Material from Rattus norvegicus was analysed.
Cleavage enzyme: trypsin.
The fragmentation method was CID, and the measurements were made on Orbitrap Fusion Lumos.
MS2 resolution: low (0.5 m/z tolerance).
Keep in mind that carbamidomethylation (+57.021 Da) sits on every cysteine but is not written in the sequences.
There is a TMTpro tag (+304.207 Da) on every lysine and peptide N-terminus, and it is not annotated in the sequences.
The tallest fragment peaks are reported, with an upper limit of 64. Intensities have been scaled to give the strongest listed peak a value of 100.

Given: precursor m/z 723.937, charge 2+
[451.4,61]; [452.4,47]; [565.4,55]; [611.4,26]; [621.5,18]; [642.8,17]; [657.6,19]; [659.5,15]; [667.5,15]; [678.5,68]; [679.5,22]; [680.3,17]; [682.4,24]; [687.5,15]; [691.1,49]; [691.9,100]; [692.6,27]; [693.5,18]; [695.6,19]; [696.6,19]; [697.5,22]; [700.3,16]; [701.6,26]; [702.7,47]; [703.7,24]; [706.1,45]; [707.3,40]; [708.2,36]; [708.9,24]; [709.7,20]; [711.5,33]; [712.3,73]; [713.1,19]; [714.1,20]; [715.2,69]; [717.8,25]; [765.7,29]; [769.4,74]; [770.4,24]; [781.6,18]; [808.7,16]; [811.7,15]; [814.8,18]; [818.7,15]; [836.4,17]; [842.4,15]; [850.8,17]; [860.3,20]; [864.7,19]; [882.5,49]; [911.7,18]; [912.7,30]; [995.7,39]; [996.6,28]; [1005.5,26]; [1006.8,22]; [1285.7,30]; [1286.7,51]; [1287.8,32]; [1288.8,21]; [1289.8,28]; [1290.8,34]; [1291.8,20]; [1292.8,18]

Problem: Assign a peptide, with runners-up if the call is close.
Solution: FLISACK, probability 99%

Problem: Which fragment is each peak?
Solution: 451.4 y1 | 565.4 b2 | 611.4 y2 | 678.5 b3 | 679.5 b3 M+1 | 682.4 y3 | 715.2 prec-H2O^2 | 769.4 y4 | 770.4 y4 M+1 | 818.7 b5-H2O | 882.5 y5 | 995.7 y6

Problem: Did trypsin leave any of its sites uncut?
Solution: Zero.

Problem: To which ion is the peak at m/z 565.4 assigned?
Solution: The annotation at m/z 565.4 is b2, which stands for the first 2 residues (FL), charge 1+.

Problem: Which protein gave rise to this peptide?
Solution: Serine-threonine kinase receptor-associated protein (Strap, Q5XIG8), residues 31 to 37 (shared; other genes: 1).

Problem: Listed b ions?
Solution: b2 and b3.